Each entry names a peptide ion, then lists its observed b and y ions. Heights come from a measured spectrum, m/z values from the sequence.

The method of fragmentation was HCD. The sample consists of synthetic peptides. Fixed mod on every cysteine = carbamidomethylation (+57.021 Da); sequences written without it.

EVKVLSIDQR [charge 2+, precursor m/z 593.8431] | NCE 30
175.119	90	y1
229.118	30	b2
303.178	579	y2
357.213	60	b3
418.204	70	y3
456.282	190	b4
479.788	470	y8++
529.322	80	y9++
531.289	100	y4
569.366	70	b5
618.321	490	y5
656.398	50	b6
731.405	999	y6
830.473	589	y7
884.509	40	b8
958.568	160	y8

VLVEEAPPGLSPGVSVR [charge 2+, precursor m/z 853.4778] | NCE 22
213.160	50	b2
312.228	30	b3
361.219	40	y3
441.271	40	b4
533.306	480	y11++
568.825	20	y12++
570.313	90	b5
614.362	110	y6
641.350	519	b6
697.867	30	y14++
701.394	110	y7
738.403	50	b7
747.402	50	y15++
871.500	10	y9
968.552	80	y10
1005.562	50	b10
1065.605	999	y11
1092.594	40	b11
1136.642	120	y12
1265.685	40	y13
1345.736	10	b14
1394.727	30	y14

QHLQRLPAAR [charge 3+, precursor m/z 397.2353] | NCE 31
175.119	230	y1
207.627	80	y4++
246.156	20	y2
266.125	20	b2
317.193	70	y3
342.219	100	y6++
379.209	30	b3
388.730	30	b6++
406.248	430	y7++
414.246	529	y4
462.791	999	y8++
508.293	30	b9++
527.330	130	y5
531.320	170	y9++

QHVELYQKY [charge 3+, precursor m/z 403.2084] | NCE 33
182.081	999	y1
247.622	30	b4++
266.125	330	b2
310.176	450	y2
365.193	290	b3
422.216	80	y6++
438.235	140	y3
494.236	280	b4
540.280	50	y8++
601.298	120	y4
607.320	140	b5

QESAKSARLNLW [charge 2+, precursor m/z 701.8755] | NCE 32
205.097	180	y1
258.108	200	b2
318.181	130	y2
345.140	100	b3
416.178	30	b4
486.267	30	b9++
494.290	100	y8++
529.809	30	y9++
543.289	110	b10++
544.273	10	b5
573.325	230	y10++
599.831	160	b11++
637.846	100	y11++
701.409	100	y5
772.446	240	y6
858.443	20	b8
859.478	999	y7
971.527	30	b9
987.573	440	y8
1058.611	260	y9
1085.570	60	b10
1145.643	649	y10
1198.654	30	b11
1274.685	60	y11

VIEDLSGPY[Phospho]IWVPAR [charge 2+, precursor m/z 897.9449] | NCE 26
175.119	50	y1
213.160	180	b2
342.202	60	b3
343.209	999	y3
442.277	180	y4
457.229	320	b4
541.265	70	y8++
569.776	50	y9++
570.313	140	b5
613.292	60	y10++
628.357	170	y5
657.345	100	b6
669.834	40	y11++
714.367	50	b7
741.441	40	y6
791.869	40	y13++
848.411	10	y14++
984.470	10	y7
1054.449	10	b9
1081.523	430	y8
1138.545	809	y9
1167.533	90	b10
1225.577	669	y10
1338.661	90	y11
1353.613	60	b11
1452.681	120	b12
1453.688	140	y12
1582.730	40	y13

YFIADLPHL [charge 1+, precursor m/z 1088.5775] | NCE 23
269.161	30	y2
366.214	999	y3
424.223	20	b3
479.298	130	y4
594.325	70	y5
610.287	80	b5
665.362	70	y6
723.371	140	b6
778.446	60	y7
820.424	30	b7
957.483	140	b8

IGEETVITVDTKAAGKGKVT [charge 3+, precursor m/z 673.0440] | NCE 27
120.066	44	y1
171.113	279	b2
219.134	29	y2
300.155	206	b3
404.250	59	y4
429.198	132	b4
480.795	147	y10++
530.246	44	b5
538.309	88	y11++
587.843	103	y12++
589.367	73	y6
629.314	118	b6
638.367	382	y13++
660.404	59	y7
694.909	764	y14++
731.441	103	y8
742.398	29	b7
744.443	338	y15++
794.967	529	y16++
843.446	44	b8
859.488	353	y17++
899.999	15	b18++
924.010	250	y18++
952.520	999	y19++
960.584	59	y10
1075.611	73	y11
1174.679	44	y12
1275.727	88	y13
1388.811	44	y14

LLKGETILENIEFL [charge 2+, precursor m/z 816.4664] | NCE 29
132.102	230	y1
227.175	80	b2
279.170	999	y2
355.270	30	b3
378.237	10	b7++
408.213	110	y3
412.292	20	b4
434.779	20	b8++
499.300	100	b9++
521.297	20	y4
541.334	110	b5
556.322	410	b10++
612.864	230	b11++
635.340	20	y5
642.382	210	b6
677.385	130	b12++
750.919	30	b13++
755.466	390	b7
764.383	20	y6
868.550	280	b8
877.467	30	y7
997.593	300	b9
1111.636	539	b10
1224.720	280	b11
1353.762	609	b12
1405.757	40	y12
1500.831	30	b13

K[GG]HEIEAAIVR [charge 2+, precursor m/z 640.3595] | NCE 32
175.119	160	y1
274.187	40	y2
380.204	410	b2
387.271	40	y3
447.227	20	b7++
458.309	50	y4
509.247	170	b3
519.291	569	y9++
529.346	160	y5
622.331	70	b4
658.388	230	y6
751.373	50	b5
771.472	440	y7
822.410	30	b6
893.448	90	b7
900.515	999	y8
1006.532	70	b8
1037.574	250	y9
1105.600	40	b9

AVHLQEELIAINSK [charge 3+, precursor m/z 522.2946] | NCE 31
147.113	30	y1
234.145	120	y2
266.658	10	y5++
308.172	160	b3
323.200	60	y6++
339.682	30	b6++
348.188	280	y3
404.203	80	b7++
421.256	120	b4
460.745	30	b8++
461.272	310	y4
532.309	999	y5
549.314	160	b5
645.393	480	y6
678.357	210	b6
758.477	110	y7
807.400	549	b7
887.520	10	y8
920.484	320	b8
1033.568	20	b9

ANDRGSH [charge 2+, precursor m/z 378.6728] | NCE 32
156.077	999	y1
186.087	80	b2
228.619	140	y4++
243.109	50	y2
286.133	60	y5++
300.130	80	y3
301.114	30	b3
343.154	450	y6++
456.231	90	y4
457.215	80	b4
514.237	80	b5
571.258	340	y5
601.269	609	b6
685.301	330	y6

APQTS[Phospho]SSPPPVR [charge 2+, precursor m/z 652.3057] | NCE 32
169.097	280	b2
175.119	440	y1
297.156	200	b3
371.240	170	y3
398.203	280	b4
468.293	310	y4
565.346	999	y5
616.787	490	y11++
906.408	130	y8
1007.456	290	y9